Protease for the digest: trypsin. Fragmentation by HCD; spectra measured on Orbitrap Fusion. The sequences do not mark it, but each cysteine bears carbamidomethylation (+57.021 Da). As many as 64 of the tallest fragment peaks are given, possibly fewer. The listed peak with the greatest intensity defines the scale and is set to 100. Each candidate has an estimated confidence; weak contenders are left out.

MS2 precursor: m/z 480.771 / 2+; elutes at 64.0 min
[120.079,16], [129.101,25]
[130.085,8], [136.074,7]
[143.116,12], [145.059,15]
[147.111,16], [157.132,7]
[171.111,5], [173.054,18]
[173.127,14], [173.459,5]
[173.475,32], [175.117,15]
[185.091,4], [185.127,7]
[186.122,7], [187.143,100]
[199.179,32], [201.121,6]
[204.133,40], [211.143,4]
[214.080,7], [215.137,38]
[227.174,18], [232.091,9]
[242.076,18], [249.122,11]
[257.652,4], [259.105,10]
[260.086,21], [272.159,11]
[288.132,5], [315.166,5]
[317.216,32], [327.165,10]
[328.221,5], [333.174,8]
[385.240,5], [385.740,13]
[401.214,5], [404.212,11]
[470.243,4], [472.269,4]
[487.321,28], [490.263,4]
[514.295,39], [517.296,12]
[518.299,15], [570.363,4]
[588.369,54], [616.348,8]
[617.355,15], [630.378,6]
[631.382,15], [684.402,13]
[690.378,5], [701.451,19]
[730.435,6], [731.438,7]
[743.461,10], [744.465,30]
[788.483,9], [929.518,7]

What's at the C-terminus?
Residue: lysine (K).

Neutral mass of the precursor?
The expression (m/z − 1.00728) × 2 evaluates to 959.527 Da.

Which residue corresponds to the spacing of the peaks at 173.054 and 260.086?
The distance between the peaks is 87.032, which fits the residue mass of serine (S), 87.032.

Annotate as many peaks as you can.
y1 +K	147.111
y2 +G	204.133
y3 +L	317.216
y5 +GI	487.321
y6 +T	588.369
y7 +L	701.451
y8 +S	788.483
b2 +DG	173.054
b3 +S	260.086
y1-H2O	129.101
y1-NH3	130.085
y2-H2O	186.122
y6-H2O	570.363
y8-H2O²⁺	385.740
b3-H2O	242.076
a2	145.059
a3	232.091
int. LTG	272.159
int. LTGI	385.240

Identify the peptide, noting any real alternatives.
DGSLTGILGK - 0.99
Likely co-fragmented peptide: TLLILAEGK (2+, m/z 479.30): b2 215.137, b3 328.221, y3 333.174, y4 404.212, y5 517.296, y6 630.378, y7 743.461